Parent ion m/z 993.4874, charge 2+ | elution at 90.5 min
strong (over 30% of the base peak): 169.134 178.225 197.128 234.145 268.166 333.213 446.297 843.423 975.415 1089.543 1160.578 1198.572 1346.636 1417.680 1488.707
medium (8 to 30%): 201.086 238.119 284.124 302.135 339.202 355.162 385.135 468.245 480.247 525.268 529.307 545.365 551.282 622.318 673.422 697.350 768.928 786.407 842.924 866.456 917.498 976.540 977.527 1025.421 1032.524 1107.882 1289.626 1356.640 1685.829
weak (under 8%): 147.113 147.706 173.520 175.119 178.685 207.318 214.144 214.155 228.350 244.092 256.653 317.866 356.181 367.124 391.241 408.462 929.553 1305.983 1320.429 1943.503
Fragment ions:
mz,ion
147.113,y1 +K
234.145,y2 +S
333.213,y3 +V
446.297,y4 +I
545.365,y5 +V
673.422,y7 +GA
917.498,y9 +ED
1032.524,y10 +D
1089.543,y11 +G
1160.578,y12 +A
1289.626,y13 +E
1346.636,y14 +G
1417.680,y15 +A
1488.707,y16 +A
842.924,y18²⁺ +PV
201.086,b2 +EA
302.135,b3 +T
697.350,b8
284.124,b3-H2O
480.247,b5-H2O
551.282,b6-H2O
622.318,b7-H2O
169.134,internal PV-CO
197.128,internal PV
244.092,internal AGD
268.166,internal PVA
339.202,internal PVAA
525.268,internal PVAAGE
Suggested sequence: EATPVAAGEAGDEDGAVIVSK
Certainty: 0.99
Competing matches: n/a
Modifications: none
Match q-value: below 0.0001
Source protein: Protein ELYS (Ahctf1, Q8CJF7)
Residues: 1679-1699
Taxon: Mus musculus
Neutral mass: 1984.960 Da

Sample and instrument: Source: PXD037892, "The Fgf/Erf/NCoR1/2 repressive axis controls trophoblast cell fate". Species: Mus musculus. Sample conditions: strain: TSGFP trophoblast stem cell line; material: trophoblast stem cells; genotype: Tbl1x-3xFlag overexpression; treatment: PD0325901; dose: 3 µM; extract: anti-FLAG co-immunoprecipitation of nuclear extract, on-bead digest; method: Orbitrap Fusion Lumos. Protein digestion was performed with trypsin. Fragmentation method: HCD.